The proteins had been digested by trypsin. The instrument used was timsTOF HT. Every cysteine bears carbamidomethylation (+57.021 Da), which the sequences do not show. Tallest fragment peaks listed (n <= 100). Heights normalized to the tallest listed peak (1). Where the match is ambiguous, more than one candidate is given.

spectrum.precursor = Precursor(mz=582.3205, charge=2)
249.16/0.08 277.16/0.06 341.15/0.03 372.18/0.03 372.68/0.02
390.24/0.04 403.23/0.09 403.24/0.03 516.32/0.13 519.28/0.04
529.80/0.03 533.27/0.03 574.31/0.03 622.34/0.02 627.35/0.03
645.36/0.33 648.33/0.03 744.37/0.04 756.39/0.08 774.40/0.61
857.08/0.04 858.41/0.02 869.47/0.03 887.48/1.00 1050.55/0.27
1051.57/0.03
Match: IYLEELVER (confidence 0.99)
Mods: none
Molecular formula: C53H86N12O17
Calculated mass: 1162.6234 Da
Precursor mass error: +2.6 ppm
Bond coverage: 6 of 8
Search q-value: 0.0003
Neutral mass: 1162.626 Da
Fragment annotation:
m/z 249.16: a2+
m/z 277.16: b2+
m/z 372.18: internal LEE
m/z 390.24: b3+
m/z 403.23: y3+
m/z 516.32: y4+
m/z 519.28: b4+
m/z 627.35: y5-H2O+
m/z 645.36: y5+
m/z 648.33: b5+
m/z 756.39: y6-H2O+
m/z 774.40: y6+
m/z 869.47: y7-H2O+
m/z 887.48: y7+
m/z 1050.55: y8+